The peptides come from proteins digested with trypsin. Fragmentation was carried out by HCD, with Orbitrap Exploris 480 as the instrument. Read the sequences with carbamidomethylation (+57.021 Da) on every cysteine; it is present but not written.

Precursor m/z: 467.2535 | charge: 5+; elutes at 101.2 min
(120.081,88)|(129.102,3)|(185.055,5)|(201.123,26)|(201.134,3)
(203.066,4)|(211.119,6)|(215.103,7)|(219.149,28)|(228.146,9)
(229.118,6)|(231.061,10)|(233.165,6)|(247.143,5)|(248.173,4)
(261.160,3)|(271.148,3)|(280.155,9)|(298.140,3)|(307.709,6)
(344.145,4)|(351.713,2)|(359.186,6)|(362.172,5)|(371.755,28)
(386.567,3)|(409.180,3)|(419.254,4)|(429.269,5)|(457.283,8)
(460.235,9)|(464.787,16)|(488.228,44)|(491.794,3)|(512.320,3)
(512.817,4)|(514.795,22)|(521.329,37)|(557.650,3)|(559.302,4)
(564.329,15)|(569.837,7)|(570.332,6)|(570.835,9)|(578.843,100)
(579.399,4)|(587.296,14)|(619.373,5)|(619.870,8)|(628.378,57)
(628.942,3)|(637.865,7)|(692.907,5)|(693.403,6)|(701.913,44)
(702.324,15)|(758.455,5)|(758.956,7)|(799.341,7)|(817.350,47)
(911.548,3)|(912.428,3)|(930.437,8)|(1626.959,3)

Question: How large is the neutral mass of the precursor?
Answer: Mass (neutral) 2331.231 Da, computed as (m/z − 1.00728) × 5.

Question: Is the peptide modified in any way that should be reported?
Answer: Negative.

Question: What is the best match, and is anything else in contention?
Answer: ARMEVDDLFVDLADGRRLLK
Confidence in the match: 0.99
Next best: n/a

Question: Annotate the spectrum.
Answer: 120.08 immonium F, 129.10 y1-H2O+, 201.12 internal-EV-CO, 203.07 internal-DD-CO, 211.12 b2-NH3+, 215.10 internal-VD, 219.15 internal-FV-CO, 228.15 b2+, 229.12 internal-EV, 231.06 internal-DD, 233.17 internal-LF-CO, 247.14 internal-FV, 248.17 y6+++, 261.16 internal-LF, 344.15 internal-EVD, 359.19 b3+, 362.17 internal-FVD, 371.76 y6++, 409.18 b7++, 419.25 y11+++, 429.27 y7++, 460.24 a4+, 464.79 y8++, 488.23 b4+, 512.32 y9-H2O++, 512.82 y9-NH3++, 521.33 y9++, 559.30 a5+, 569.84 y10-H2O++, 570.33 y10-NH3++, 578.84 y10++, 587.30 b5+, 619.37 y11-H2O++, 619.87 y11-NH3++, 628.38 y11++, 692.91 y12-H2O++, 693.40 y12-NH3++, 701.91 y12++, 702.32 b6+, 758.46 y13++, 758.96 y13++ iso1, 799.34 b7-H2O+, 817.35 b7+, 911.55 y8-NH3+, 912.43 b8-H2O+, 930.44 b8+

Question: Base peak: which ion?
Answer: m/z 578.843 = y10++; the last 10 residues (DLADGRRLLK), charge 2+.

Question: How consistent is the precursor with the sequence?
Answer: The theoretical value, m/z 467.2547, yields a relative error of -2.5 ppm.

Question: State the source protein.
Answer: Spectrin beta chain, non-erythrocytic 1 isoform X1 (LOC113507246, A0A7E5WZP3), residues 82 to 101.